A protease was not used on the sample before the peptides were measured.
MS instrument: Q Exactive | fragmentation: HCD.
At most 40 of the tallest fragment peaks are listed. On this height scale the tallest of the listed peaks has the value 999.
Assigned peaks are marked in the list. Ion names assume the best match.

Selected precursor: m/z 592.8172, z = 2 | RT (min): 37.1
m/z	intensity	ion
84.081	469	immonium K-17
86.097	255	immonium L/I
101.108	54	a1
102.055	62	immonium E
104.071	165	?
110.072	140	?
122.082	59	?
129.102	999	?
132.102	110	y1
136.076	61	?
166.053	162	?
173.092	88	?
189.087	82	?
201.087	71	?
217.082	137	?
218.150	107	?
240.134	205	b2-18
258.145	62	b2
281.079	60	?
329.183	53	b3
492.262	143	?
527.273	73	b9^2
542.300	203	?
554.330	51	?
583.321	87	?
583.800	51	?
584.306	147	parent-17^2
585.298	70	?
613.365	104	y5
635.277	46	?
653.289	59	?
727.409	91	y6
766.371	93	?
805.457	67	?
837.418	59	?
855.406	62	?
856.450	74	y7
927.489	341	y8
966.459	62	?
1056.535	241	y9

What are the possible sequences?
KEAENPREVL (confidence 0.99)

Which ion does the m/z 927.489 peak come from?
Ion y8 is the peak at m/z 927.489: the last 8 residues (AENPREVL), charge 1+.

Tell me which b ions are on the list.
b2, b3 and b9.